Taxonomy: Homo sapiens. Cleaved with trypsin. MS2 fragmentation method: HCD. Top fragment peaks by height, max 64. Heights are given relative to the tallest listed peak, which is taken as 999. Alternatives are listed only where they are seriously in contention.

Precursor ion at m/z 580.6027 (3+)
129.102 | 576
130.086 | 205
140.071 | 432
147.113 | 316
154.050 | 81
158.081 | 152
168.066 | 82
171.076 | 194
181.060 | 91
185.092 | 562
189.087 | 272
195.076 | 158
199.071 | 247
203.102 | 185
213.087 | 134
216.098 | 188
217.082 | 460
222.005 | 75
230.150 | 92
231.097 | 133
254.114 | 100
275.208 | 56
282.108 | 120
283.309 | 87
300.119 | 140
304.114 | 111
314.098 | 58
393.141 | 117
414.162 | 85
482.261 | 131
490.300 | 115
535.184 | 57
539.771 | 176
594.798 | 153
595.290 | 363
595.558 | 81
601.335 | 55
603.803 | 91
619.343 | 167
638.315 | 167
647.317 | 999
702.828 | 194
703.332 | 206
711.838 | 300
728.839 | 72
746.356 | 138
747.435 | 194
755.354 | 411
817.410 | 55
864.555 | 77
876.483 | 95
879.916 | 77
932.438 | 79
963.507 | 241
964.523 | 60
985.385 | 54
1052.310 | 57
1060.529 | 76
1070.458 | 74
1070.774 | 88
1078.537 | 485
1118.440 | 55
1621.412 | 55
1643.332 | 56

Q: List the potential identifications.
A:
* ETSESQDSEKENTKK, probability 99%

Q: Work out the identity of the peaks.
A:
| m/z | ion |
|---|---|
| 129.10 | y1-H2O+ |
| 130.09 | y1-NH3+ |
| 147.11 | y1+ |
| 171.08 | TS-H2O internal |
| 189.09 | TS internal |
| 199.07 | SE-H2O internal |
| 203.10 | a2+ |
| 213.09 | b2-H2O+ |
| 216.10 | SQ internal |
| 217.08 | SE internal |
| 230.15 | TK internal |
| 231.10 | b2+ |
| 275.21 | y2+ |
| 300.12 | b3-H2O+ |
| 304.11 | SES internal |
| 482.26 | y8++ |
| 490.30 | y4+ |
| 539.77 | y9++ |
| 594.80 | y10-H2O++ |
| 595.29 | y10-NH3++ |
| 601.34 | y5-H2O+ |
| 603.80 | y10++ |
| 619.34 | y5+ |
| 638.32 | y11-H2O++ |
| 647.32 | y11++ |
| 702.83 | y12-H2O++ |
| 703.33 | y12-H2O++ iso1 |
| 711.84 | y12++ |
| 746.36 | y13-H2O++ |
| 747.44 | y6+ |
| 755.35 | y13++ |
| 876.48 | y7+ |
| 963.51 | y8+ |
| 1060.53 | y9-H2O+ |
| 1078.54 | y9+ |

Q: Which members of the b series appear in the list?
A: b2.

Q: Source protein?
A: Small ribosomal subunit protein mS31 (MRPS31, Q92665), residues 83 to 97.

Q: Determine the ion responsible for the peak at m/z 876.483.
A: The ion at m/z 876.483 is y7+, corresponding to the last 7 residues (EKENTKK), charge 1+.

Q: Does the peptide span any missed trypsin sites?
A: Yes, 2; the enzyme did not cut after K10 and K14.